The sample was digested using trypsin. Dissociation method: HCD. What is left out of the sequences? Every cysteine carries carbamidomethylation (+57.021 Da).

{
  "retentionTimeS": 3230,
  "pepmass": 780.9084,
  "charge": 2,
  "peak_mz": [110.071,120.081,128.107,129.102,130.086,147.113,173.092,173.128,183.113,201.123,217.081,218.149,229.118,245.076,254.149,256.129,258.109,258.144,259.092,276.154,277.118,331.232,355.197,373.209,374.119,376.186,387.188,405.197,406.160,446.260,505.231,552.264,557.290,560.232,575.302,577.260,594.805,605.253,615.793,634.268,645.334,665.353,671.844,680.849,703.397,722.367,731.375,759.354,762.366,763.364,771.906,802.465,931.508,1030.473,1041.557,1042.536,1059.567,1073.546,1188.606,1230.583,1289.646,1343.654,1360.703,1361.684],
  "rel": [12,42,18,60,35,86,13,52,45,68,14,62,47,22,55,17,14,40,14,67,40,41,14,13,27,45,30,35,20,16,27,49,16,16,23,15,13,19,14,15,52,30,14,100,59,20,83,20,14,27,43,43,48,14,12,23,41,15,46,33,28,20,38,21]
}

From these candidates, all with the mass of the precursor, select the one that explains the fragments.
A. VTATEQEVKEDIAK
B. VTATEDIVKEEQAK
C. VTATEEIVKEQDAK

It is A, VTATEQEVKEDIAK. Matches (b and y ions) = 22 for A, 13 for B and 13 for C.

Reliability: high, 99%
What each peak is: 147.113 (y1) | 218.149 (y2) | 331.232 (y3) | 446.260 (y4) | 575.302 (y5) | 703.397 (y6) | 802.465 (y7) | 931.508 (y8) | 1059.567 (y9) | 1188.606 (y10) | 594.805 (y10++) | 1289.646 (y11) | 645.334 (y11++) | 1360.703 (y12) | 680.849 (y12++) | 731.375 (y13++) | 201.123 (b2) | 373.209 (b4) | 759.354 (b7) | 1230.583 (b11) | 615.793 (b11++) | 1343.654 (b12) | 129.102 (y1-H2O) | 130.086 (y1-NH3) | 557.290 (y5-H2O) | 1041.557 (y9-H2O) | 1042.536 (y9-NH3) | 671.844 (y12-H2O++) | 722.367 (y13-H2O++) | 183.113 (b2-H2O) | 254.149 (b3-H2O) | 355.197 (b4-H2O) | 173.128 (a2) | 771.906 (prec-H2O++) | 173.092 (int TA) | 217.081 (int ED-CO) | 229.118 (int EV) | 245.076 (int ED) | 258.109 (int EQ) | 258.144 (int KE)